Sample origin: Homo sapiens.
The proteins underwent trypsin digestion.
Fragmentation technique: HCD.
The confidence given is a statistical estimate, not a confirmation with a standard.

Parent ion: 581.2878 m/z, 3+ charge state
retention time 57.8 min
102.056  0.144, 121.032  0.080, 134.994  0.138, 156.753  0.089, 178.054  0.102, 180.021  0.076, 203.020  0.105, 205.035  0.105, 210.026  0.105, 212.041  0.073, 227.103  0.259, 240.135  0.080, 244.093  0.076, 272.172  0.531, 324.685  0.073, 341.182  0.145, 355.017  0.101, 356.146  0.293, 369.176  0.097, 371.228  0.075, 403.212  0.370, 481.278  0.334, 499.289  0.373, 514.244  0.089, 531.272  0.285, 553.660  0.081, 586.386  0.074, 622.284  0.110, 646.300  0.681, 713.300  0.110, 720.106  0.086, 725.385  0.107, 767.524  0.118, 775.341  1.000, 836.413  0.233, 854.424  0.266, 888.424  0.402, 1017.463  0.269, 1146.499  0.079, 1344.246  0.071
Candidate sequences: {"QGSLLPEELEDQMPR": "99%"}
Mods: none; Formula: C73H120N20O27S; Precursor error: +3.6 ppm; Bonds covered: 9 of 14; Source protein: MORC family CW-type zinc finger protein 4 (MORC4, Q8TE76); Protein positions: 654-668
Peak labels:
102.056  0.144 "E immonium", 121.032  0.080 "unknown", 134.994  0.138 "unknown", 156.753  0.089 "unknown", 178.054  0.102 "unknown", 180.021  0.076 "unknown", 203.020  0.105 "unknown", 205.035  0.105 "unknown", 210.026  0.105 "unknown", 212.041  0.073 "unknown", 227.103  0.259 "int(PE)", 240.135  0.080 "unknown", 244.093  0.076 "int(DQ)", 272.172  0.531 "y2", 324.685  0.073 "unknown", 341.182  0.145 "unknown", 355.017  0.101 "unknown", 356.146  0.293 "int(PEE)", 369.176  0.097 "b4-NH3", 371.228  0.075 "int(GSLL)", 403.212  0.370 "y3", 481.278  0.334 "b5-H2O", 499.289  0.373 "b5", 514.244  0.089 "y4-NH3", 531.272  0.285 "y4", 553.660  0.081 "unknown", 586.386  0.074 "unknown", 622.284  0.110 "y10 2+", 646.300  0.681 "y5", 713.300  0.110 "int(PEELED)", 720.106  0.086 "unknown", 725.385  0.107 "b7", 767.524  0.118 "unknown", 775.341  1.000 "y6", 836.413  0.233 "b8-H2O", 854.424  0.266 "b8", 888.424  0.402 "y7", 1017.463  0.269 "y8", 1146.499  0.079 "y9", 1344.246  0.071 "unknown"